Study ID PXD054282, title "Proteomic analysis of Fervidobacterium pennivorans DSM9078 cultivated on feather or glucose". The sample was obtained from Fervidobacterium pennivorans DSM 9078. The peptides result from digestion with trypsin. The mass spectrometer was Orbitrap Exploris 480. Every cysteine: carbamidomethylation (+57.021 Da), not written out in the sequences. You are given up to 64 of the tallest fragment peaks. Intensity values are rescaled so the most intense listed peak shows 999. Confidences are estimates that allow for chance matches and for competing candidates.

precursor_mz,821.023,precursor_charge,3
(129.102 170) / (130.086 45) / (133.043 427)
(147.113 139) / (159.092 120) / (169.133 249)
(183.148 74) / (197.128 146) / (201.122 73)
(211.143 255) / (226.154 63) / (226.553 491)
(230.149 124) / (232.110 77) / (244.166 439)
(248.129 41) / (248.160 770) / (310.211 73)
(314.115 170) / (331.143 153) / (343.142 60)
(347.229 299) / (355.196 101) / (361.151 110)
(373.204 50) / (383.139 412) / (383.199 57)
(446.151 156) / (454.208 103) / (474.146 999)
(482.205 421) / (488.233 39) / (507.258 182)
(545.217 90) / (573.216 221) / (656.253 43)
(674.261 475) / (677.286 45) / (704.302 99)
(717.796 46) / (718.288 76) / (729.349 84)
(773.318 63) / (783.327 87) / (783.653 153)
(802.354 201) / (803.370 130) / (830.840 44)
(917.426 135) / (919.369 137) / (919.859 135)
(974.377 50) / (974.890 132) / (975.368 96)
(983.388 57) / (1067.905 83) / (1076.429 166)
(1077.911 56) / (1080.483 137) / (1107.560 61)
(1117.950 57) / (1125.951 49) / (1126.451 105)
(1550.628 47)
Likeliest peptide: IPVWQCQDCGHYNVSEDEPK
Probability correct: 99%
Modified residues: only the fixed ones
Elemental formula: C105H153N29O36S2
Calculated mass: 2460.0474 Da
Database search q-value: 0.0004
Organism: Fervidobacterium pennivorans
Measured neutral mass: 2460.047 Da
Residues the ladder does not order: C6-D8, C9-H11, S15-E16
Fragment ions:
(129.102 170) <y1-H2O+> / (130.086 45) <y1-NH3+> / (133.043 427) <immonium C(cam)>
(147.113 139) <y1+> / (159.092 120) <immonium W> / (169.133 249) <?>
(183.148 74) <a2+> / (197.128 146) <?> / (201.122 73) <?>
(211.143 255) <b2+> / (226.154 63) <y2-H2O+> / (226.553 491) <?>
(230.149 124) <?> / (232.110 77) <?> / (244.166 439) <y2+>
(248.129 41) <?> / (248.160 770) <?> / (310.211 73) <b3+>
(314.115 170) <?> / (331.143 153) <?> / (343.142 60) <?>
(347.229 299) <?> / (355.196 101) <y3-H2O+> / (361.151 110) <?>
(373.204 50) <y3+> / (383.139 412) <?> / (383.199 57) <?>
(446.151 156) <?> / (454.208 103) <?> / (474.146 999) <?>
(482.205 421) <?> / (488.233 39) <y4+> / (507.258 182) <?>
(545.217 90) <?> / (573.216 221) <?> / (656.253 43) <?>
(674.261 475) <?> / (677.286 45) <?> / (704.302 99) <y6+>
(717.796 46) <y12++> / (718.288 76) <?> / (729.349 84) <?>
(773.318 63) <?> / (783.327 87) <y19+++> / (783.653 153) <?>
(802.354 201) <?> / (803.370 130) <y7+> / (830.840 44) <y14-NH3++>
(917.426 135) <y8+> / (919.369 137) <y15++> / (919.859 135) <?>
(974.377 50) <y16-H2O++> / (974.890 132) <y16-NH3++> / (975.368 96) <?>
(983.388 57) <y16++> / (1067.905 83) <y17-NH3++> / (1076.429 166) <y17++>
(1077.911 56) <?> / (1080.483 137) <y9+> / (1107.560 61) <?>
(1117.950 57) <?> / (1125.951 49) <y18++> / (1126.451 105) <y18++ 13C>
(1550.628 47) <?>